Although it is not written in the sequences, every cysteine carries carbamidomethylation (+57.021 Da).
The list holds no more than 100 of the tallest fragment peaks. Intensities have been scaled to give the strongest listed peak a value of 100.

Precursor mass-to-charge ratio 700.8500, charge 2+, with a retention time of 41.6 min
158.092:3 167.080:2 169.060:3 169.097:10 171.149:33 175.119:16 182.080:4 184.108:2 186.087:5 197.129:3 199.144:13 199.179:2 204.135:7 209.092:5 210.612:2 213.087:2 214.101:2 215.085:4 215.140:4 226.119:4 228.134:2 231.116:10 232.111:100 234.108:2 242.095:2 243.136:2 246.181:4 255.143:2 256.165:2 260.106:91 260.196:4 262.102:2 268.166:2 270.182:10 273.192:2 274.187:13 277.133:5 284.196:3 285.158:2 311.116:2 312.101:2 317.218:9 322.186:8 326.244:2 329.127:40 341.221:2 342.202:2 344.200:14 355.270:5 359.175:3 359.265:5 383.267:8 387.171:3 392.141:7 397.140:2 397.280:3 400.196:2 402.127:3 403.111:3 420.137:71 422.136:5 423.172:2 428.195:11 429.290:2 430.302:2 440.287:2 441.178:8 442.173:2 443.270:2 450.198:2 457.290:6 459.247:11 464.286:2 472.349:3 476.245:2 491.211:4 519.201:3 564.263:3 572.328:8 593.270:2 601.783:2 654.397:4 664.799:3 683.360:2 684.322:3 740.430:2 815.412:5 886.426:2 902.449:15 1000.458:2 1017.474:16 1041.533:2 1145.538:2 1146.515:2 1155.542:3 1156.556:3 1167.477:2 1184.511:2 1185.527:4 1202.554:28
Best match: VVGQDSNEIHFR (99%)
Modifications: none
Formula: C60H93N19O20
Calculated monoisotopic mass: 1399.6844 Da
Cleavages seen: 9 of 11
Observed mass: 1399.685 Da
Fragment matches: a2 at 171.149 | y10 at 1202.554 | y1 at 175.119 | y8 at 1017.474 | y7 at 902.449 | b2 at 199.144 | y3 at 459.247 | y2 at 322.186 | y4 at 572.328 | y6 at 815.412 | y10-17 at 1185.527 | y1-17 at 158.092 | y9-18^2+ at 564.263 | y8-17 at 1000.458 | y9 at 1145.538 | int. VGQ at 285.158 | y10^2+ at 601.783 | y5-18 at 683.360 | y10-17^2+ at 593.270 | b3 at 256.165

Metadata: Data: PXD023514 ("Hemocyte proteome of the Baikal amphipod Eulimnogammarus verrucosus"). Sample conditions: organism: Eulimnogammarus verrucosus; material: hemocytes. Digest: trypsin. Instrument: Q Exactive.